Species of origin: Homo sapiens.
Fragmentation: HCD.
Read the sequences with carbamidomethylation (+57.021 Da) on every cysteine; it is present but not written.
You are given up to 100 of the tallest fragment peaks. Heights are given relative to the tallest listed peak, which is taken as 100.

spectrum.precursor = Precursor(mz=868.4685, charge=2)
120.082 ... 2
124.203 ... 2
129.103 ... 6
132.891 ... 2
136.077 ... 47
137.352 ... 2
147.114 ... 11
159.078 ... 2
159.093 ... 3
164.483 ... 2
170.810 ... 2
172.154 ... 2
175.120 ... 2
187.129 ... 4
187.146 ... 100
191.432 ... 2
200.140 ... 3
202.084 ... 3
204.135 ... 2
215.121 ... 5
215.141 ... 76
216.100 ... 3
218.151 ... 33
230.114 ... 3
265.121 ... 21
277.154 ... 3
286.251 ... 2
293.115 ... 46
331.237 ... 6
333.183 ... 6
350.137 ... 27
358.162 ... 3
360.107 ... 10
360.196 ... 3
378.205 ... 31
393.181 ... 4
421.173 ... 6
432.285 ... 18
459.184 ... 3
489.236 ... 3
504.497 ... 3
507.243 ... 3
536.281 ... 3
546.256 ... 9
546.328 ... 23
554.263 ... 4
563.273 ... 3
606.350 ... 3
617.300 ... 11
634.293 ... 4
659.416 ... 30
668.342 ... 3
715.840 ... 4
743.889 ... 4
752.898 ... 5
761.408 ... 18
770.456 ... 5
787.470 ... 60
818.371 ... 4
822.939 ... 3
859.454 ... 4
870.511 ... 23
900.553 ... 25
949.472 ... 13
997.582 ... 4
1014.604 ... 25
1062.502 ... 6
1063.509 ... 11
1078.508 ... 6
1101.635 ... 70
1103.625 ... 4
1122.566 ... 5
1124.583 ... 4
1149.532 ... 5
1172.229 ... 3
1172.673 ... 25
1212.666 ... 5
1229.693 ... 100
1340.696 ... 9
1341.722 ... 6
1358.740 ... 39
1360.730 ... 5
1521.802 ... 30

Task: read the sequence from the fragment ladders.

Charge 2+ and m/z 868.4685 put the neutral mass of the precursor at 1734.922 Da.

From a start of water plus a proton (19.018), the y ions read from the C-terminal end:
y1 147.114: +128.096 = K
y2 218.151: +71.037 = A
y3 331.237: +113.086 = L/I
y4 432.285: +101.048 = T
y5 546.328: +114.043 = N
y6 659.416: +113.088 = L/I
y7 787.470: +128.054 = Q
y8 900.553: +113.083 = L/I
y9 1014.604: +114.051 = N
y10 1101.635: +87.031 = S
y11 1172.673: +71.038 = A
y12 1229.693: +57.020 = G
y13 1358.740: +129.047 = E
y14 1521.802: +163.062 = Y
Gap from the last y ion to MH+: 214.13 = a gap that fits L/I + T (order open)

b ladder, starting at 1.007 for a proton, read from the N-terminus:
b2 215.141: +214.134 = a gap that fits L/I + T (order open)
b3 378.205: +163.064 = Y
b ion 949.472: +571.267 = a gap that this step does not resolve

The steps fix (214.134 Da)YEGASNLQLNTLAK, where a mass stands for residues that they leave open. Each L may be isoleucine.

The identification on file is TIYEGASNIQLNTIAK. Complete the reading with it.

214.134 Da is TI, whose residues add up to 214.132.
Peptide mass: 1734.915 Da (calculated).

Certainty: 0.99
Fragment annotation: 1229.693 y12 | 187.146 a2 | 215.141 b2 | 1101.635 y10 | 787.470 y7 | 136.077 immonium Y | 293.115 internal YE | 1358.740 y13 | 218.151 y2 | 378.205 b3 | 1521.802 y14 | 659.416 y6 | 350.137 internal YEG | 900.553 y8 | 1014.604 y9 | 1172.673 y11 | 546.328 y5 | 265.121 internal YE-CO | 761.408 y14 2+ | 432.285 y4 | 949.472 b9 | 617.300 b6-H2O | 147.114 y1 | 546.256 b5-H2O | 421.173 internal YEGA | 331.237 y3 | 129.103 y1-H2O | 1341.722 y13-NH3 | 1212.666 y12-NH3 | 752.898 y14-NH3 2+ | 818.371 b8-H2O | 997.582 y9-NH3 | 360.196 b3-H2O | 606.350 y12-H2O 2+ | 277.154 internal IY | 216.100 internal NT | 200.140 y2-H2O | 489.236 b4-H2O | 202.084 internal SN | 159.078 internal AS